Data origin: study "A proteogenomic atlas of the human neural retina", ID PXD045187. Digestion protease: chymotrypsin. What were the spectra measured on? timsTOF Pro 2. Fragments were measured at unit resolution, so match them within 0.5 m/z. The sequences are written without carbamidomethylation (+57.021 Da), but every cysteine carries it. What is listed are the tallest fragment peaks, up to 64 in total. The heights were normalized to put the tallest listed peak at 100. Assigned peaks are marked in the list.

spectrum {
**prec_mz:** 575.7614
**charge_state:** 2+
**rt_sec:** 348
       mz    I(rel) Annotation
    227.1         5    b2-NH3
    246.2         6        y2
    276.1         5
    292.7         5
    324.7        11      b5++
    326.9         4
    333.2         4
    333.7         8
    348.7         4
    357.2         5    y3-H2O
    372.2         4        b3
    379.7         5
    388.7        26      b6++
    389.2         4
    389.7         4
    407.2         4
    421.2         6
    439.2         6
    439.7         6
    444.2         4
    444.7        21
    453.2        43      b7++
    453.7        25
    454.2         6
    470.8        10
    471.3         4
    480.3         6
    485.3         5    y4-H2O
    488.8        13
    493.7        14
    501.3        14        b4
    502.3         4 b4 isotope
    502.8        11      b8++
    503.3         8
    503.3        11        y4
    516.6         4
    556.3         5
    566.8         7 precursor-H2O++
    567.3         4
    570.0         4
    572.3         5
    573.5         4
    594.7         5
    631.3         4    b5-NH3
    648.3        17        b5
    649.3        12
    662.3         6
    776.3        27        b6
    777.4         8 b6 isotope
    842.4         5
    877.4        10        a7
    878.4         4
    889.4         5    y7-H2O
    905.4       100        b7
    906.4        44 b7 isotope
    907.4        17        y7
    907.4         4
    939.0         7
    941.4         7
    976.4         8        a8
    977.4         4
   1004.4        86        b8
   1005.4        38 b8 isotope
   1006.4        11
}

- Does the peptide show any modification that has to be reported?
  Yes, report oxidation on M5.

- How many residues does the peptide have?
  Length: 9 residues.

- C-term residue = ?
  Q, that is, glutamine.

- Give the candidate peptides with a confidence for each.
  SRQEM[Oxidation]QEVQ [0.99]

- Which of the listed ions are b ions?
  b3, b4, b5, b6, b7 and b8.

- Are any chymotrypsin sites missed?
  No site was missed.

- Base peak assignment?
  The peak at m/z 905.4 is the ion b7, which here means the first 7 residues (SRQEMQE), charge 1+.

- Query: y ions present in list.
  y2, y4 and y7.